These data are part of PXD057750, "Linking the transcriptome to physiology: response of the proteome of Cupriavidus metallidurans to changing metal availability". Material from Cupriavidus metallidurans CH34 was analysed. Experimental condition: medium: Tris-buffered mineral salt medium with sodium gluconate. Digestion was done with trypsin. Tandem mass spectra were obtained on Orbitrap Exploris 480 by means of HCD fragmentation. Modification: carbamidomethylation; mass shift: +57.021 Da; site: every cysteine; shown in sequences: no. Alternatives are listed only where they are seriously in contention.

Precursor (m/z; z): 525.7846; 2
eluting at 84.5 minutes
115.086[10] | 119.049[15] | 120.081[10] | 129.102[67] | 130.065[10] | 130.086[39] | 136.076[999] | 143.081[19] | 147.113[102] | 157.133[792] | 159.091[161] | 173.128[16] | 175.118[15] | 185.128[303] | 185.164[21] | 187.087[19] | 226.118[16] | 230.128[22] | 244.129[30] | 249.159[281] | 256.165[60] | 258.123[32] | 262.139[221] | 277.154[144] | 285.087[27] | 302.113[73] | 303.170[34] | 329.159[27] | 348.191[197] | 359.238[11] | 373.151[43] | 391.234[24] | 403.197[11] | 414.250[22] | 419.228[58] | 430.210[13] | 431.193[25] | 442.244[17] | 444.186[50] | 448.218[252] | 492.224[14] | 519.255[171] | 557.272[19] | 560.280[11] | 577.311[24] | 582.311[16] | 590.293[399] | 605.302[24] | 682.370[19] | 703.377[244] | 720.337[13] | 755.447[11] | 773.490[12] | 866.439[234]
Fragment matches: 115.09: internal AA-CO, 129.10: y1-H2O, 130.09: y1-NH3, 136.08: immonium Y, 143.08: internal AA, 147.11: y1, 157.13: a2, 159.09: immonium W, 185.13: b2, 230.13: internal AW-CO, 244.13: y2-H2O, 249.16: internal LY-CO, 256.17: internal LAA, 258.12: internal AW, 262.14: y2, 277.15: internal LY, 302.11: internal WD, 329.16: internal AAW, 348.19: b3, 373.15: internal AWD, 419.23: internal YLAA, 430.21: y3-H2O, 431.19: y3-NH3, 442.24: internal LAAW, 444.19: internal AAWD, 448.22: y3, 519.26: y4, 590.29: y5, 703.38: y6, 866.44: y7
Best match: ALYLAAWDK, confident, 99%
Precursor error: +0.1 ppm
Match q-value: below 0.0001
Protein's organism: Cupriavidus metallidurans
Precursor neutral mass: 1049.555 Da